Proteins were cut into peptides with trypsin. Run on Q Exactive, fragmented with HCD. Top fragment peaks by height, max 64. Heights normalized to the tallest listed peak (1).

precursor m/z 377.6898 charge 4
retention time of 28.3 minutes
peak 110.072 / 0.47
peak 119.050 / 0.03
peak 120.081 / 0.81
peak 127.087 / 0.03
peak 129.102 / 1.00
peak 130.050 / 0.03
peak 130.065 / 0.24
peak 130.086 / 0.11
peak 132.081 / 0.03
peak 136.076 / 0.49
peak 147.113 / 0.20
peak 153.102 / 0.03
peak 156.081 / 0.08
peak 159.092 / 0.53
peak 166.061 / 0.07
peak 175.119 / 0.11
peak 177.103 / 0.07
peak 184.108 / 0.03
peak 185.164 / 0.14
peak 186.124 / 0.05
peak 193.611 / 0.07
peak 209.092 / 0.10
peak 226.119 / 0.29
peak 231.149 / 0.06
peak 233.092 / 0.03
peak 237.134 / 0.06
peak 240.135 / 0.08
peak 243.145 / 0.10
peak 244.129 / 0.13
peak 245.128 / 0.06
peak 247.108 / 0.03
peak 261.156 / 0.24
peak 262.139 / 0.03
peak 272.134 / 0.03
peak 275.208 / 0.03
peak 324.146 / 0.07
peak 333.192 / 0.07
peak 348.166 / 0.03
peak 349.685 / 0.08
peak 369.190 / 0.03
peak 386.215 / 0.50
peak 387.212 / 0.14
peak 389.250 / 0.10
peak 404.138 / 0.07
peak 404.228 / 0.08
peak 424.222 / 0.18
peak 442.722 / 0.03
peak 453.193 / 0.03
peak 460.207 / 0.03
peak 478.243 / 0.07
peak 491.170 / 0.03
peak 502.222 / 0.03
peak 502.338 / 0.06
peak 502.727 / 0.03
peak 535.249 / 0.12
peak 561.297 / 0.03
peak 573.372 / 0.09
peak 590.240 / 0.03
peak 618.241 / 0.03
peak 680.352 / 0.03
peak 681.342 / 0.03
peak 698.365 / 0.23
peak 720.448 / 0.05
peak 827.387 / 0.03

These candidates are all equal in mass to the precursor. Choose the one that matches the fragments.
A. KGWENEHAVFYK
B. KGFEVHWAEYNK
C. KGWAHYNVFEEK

B = KGFEVHWAEYNK. Matched b and y ions by option: 2 for A, 9 for B and 2 for C.

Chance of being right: 0.99
Annotation: immonium H = 110.072, immonium F = 120.081, y1-H2O = 129.102, y1-NH3 = 130.086, immonium Y = 136.076, y1 = 147.113, immonium W = 159.092, b2 = 186.124, int. VH = 237.134, y2-H2O = 243.145, y2-NH3 = 244.129, y2 = 261.156, int. HW = 324.146, b3 = 333.192, b6 2+ = 349.685, y3 = 424.222, b7 2+ = 442.722, b8 2+ = 478.243, y4-H2O = 535.249, b6-H2O = 680.352, b6-NH3 = 681.342, b6 = 698.365